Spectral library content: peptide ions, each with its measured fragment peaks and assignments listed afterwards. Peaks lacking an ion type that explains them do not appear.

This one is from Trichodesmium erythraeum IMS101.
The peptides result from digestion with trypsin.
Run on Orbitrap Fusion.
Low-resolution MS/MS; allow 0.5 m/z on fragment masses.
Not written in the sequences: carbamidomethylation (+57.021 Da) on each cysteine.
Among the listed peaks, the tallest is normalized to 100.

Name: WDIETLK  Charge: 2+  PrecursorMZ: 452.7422
MZ=129.15 ab=46.1 assignment=y1-H2O
MZ=147.15 ab=100.0 assignment=y1
MZ=260.19 ab=46.1 assignment=y2
MZ=361.20 ab=62.5 assignment=y3
MZ=362.20 ab=20.9 assignment=y3 M+1
MZ=472.24 ab=27.8 assignment=y4-H2O
MZ=490.30 ab=31.3 assignment=y4
MZ=603.35 ab=39.4 assignment=y5
MZ=718.39 ab=74.7 assignment=y6
Conf.: 99%